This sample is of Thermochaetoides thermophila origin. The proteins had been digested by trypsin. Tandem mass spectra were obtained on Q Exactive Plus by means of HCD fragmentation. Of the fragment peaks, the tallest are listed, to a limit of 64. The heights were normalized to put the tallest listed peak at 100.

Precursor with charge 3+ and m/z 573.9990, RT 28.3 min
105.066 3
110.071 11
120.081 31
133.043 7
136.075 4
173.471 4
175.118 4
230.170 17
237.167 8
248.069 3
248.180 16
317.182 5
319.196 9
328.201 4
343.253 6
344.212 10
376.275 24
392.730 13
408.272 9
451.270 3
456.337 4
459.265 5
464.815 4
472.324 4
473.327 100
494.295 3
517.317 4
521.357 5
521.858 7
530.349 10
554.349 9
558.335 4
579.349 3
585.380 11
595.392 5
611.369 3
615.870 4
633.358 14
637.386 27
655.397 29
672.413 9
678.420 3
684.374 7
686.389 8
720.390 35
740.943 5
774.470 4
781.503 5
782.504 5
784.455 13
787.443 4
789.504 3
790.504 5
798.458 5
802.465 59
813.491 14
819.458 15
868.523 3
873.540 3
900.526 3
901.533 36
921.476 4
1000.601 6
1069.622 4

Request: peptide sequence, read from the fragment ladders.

For the precursor at m/z 573.9990 in charge state 3+, the neutral mass is 1718.975 Da.

y series read C-terminus first; origin at water plus a proton (19.018):
y1 376.275: +357.257 = K(+229.16)
y2 473.327: +97.052 = P
y3 633.358: +160.031 = C(+57.02)
y4 720.390: +87.032 = S
y5 819.458: +99.068 = V
From the end of the y ladder to the whole peptide (MH+): 900.52 = a stretch that the mass alone does not identify

b series, read from the N-terminus, starting from a proton (1.007):
b1 344.212: +343.205 = N with the terminal +229.16
b3 554.349: +210.137 = possibly L/I + P (order not shown)
b4 655.397: +101.048 = T
b5 802.465: +147.068 = F
b6 901.533: +99.068 = V
b7 1000.601: +99.068 = V

Result: (+229.16)-N<210.137>TFVVSC(+57.02)PK(+229.16), incomplete where a mass is shown.

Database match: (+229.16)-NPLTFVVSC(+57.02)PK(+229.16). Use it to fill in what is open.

PL accounts for the 210.137 gap (calc. 210.137).
The whole peptide comes to 1718.980 Da, against 1718.975 measured.

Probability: 99%
What each peak is: [(376.275, "y1"), (473.327, "y2"), (237.167, "y2^2+"), (633.358, "y3"), (317.182, "y3^2+"), (720.390, "y4"), (819.458, "y5"), (344.212, "b1"), (554.349, "b3"), (655.397, "b4"), (802.465, "b5"), (901.533, "b6"), (1000.601, "b7"), (637.386, "b4-H2O"), (784.455, "b5-H2O"), (1069.622, "b8-H2O"), (774.470, "a5"), (873.540, "a6"), (248.069, "internal SC(+57.02)"), (120.081, "imm. F"), (133.043, "imm. C(cam)"), (230.170, "tag ion")]